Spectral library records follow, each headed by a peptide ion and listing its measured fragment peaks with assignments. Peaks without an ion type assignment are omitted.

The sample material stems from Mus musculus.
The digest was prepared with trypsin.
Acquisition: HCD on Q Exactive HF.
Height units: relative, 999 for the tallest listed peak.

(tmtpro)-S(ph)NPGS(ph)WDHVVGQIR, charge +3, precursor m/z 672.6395
158.093 65 y1-NH3+
175.119 306 y1+
209.140 129 int(HV-CO)
237.135 85 int(HV)
253.093 84 int(DH)
271.177 127 y2-NH3+
285.155 122 int(VGQ)
305.214 98 cleaved tag
404.743 110 y7++
416.262 52 y3+
473.284 388 y4+
488.280 462 b2-H3PO4+
555.326 49 y5-NH3+
572.352 999 y5+
589.808 71 y10-H3PO4++
666.845 52 y12-H3PO4++
808.480 325 y7+
923.505 60 y8+
1178.605 70 y10-H3PO4+
Posterior probability: 0.99

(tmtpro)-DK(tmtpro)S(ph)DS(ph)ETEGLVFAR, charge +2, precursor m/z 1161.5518
120.081 110 immonium F
175.119 511 y1+
246.156 141 y2+
305.215 213 cleaved tag
376.198 123 y3-NH3+
393.225 377 y3+
420.242 550 b1+
492.294 240 y4+
605.378 120 y5+
662.400 999 y6+
791.443 278 y7+
852.545 157 b2+
892.490 418 y8+
1003.523 124 y9-H2O+
1021.533 263 y9+
1036.594 347 b4-H3PO4+
1090.555 758 y10-H3PO4+
1205.581 189 y11-H3PO4+
Posterior probability: 0.99